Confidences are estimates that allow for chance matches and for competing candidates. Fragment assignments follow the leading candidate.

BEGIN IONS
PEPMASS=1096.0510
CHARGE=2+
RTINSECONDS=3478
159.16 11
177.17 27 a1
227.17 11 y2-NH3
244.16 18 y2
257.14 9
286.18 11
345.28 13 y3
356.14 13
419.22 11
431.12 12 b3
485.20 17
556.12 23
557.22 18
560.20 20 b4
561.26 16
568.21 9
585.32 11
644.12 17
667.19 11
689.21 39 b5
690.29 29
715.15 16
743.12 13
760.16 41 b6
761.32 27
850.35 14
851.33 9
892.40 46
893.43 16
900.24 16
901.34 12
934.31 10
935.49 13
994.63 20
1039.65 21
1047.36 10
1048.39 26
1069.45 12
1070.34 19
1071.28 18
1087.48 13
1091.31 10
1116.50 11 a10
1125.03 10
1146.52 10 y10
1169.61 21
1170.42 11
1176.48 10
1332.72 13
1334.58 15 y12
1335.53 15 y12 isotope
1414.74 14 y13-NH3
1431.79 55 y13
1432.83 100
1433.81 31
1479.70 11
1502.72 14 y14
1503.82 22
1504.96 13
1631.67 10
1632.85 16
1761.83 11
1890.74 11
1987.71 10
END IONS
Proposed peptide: (cam)-FPEEEAPSTVLSQNLFTPK 0.75
Neutral mass: 2190.087 Da

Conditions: Species listed for the study: Homo sapiens and Human coronavirus OC43. The study maps the subcellular location of human proteins by immuno-capture of organelles and subcellular structures from HEK293 cells carrying CRISPR-introduced endogenous tags, followed by mass spectrometry. It also profiles how protein localization changes after infection with coronavirus OC43. A centrifugation-based nuclear/organelle/cytosol fractionation complements the immunoprecipitations. Sample conditions: strain: HEK293; material: cells. Digested with trypsin. For these measurements the instrument was Orbitrap Fusion Lumos and fragmentation was done by HCD. Fragment tolerance: 0.5 m/z.